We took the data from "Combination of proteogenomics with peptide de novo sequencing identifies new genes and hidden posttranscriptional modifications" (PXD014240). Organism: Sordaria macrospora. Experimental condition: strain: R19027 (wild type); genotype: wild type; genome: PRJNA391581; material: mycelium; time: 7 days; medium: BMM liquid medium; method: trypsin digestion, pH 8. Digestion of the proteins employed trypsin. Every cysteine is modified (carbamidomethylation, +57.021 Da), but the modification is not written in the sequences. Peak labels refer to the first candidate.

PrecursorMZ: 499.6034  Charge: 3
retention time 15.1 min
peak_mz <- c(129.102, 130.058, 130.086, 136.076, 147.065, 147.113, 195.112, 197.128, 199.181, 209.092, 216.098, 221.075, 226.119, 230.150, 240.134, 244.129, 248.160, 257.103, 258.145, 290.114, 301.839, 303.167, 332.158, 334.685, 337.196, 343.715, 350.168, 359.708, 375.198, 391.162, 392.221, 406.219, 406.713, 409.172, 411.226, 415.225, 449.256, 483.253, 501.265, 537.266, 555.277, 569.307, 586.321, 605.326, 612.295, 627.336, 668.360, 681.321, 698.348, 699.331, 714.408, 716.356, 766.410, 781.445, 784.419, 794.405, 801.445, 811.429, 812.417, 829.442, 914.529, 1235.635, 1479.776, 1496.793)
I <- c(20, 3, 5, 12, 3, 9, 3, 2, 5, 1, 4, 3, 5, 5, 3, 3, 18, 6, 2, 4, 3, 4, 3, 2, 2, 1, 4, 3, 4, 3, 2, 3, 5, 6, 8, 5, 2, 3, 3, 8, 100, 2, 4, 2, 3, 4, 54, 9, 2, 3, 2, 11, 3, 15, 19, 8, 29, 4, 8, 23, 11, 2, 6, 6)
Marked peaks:
- y1 +K, 147.113
- y2 +T, 248.160
- y3 +Y, 411.226
- y5 +GS, 555.277
- y6 +I, 668.360
- y6^2+, 334.685
- y7 +L, 781.445
- y11^2+, 627.336
- b2 +DK, 244.129
- b4 +KE, 501.265
- b6 +SQ, 716.356
- b7 +L, 829.442
- b7^2+, 415.225
- y1-18, 129.102
- y1-17, 130.086
- y2-18, 230.150
- y5-18, 537.266
- b2-18, 226.119
- b4-18, 483.253
- b6-18, 698.348
- b6-17, 699.331
- b6-17^2+, 350.168
- b7-18, 811.429
- b7-17, 812.417
- b7-18^2+, 406.219
- b7-17^2+, 406.713
- a7, 801.445
- prec, 1496.793
- SQ internal, 216.098
- KE-18 internal, 240.134
- KE internal, 258.145
- GSYT internal, 409.172
- imm. Y, 136.076
Peptide: DKKESQLIGSYTK, 99%
PTMs: none
Formula: C65H109N17O23
Calculated mass: 1495.7882 Da
Mass error: +0.1 ppm
Matched intensity: 76%
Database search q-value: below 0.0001
Residues whose order the peaks leave open: D1-K2, K3-E4, S5-Q6, G9-S10